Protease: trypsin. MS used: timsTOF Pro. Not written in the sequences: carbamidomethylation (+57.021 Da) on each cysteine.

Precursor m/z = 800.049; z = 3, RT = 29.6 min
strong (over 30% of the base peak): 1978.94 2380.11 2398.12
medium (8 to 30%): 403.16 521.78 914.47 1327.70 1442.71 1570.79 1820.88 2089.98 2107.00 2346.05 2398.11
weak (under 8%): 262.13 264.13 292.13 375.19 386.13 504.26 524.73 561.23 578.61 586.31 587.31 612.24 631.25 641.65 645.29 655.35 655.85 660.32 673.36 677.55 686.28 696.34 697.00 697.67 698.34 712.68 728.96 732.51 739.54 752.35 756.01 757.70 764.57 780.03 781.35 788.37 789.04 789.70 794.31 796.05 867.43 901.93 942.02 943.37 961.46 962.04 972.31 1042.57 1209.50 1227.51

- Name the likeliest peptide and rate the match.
  QYQGTSYQDGVEKPGSAVSPGSR
ID confidence: 99%

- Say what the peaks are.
  - 264.13: a2
- 292.13: b2
- 403.16: b3-NH3
- 521.78: y11^2+
- 561.23: b5-NH3
- 586.31: y12^2+
- 655.35: y7-H2O
- 655.85: y14-NH3^2+
- 660.32: y20^3+
- 673.36: y7
- 867.43: y17^2+
- 901.93: y18-H2O^2+
- 914.47: y10
- 961.46: y19^2+
- 1042.57: y11
- 1209.50: b11-H2O
- 1227.51: b11
- 1327.70: y14
- 1442.71: y15
- 1570.79: y16
- 1820.88: y18
- 1978.94: y20
- 2089.98: y21-NH3
- 2107.00: y21
- 2398.12: prec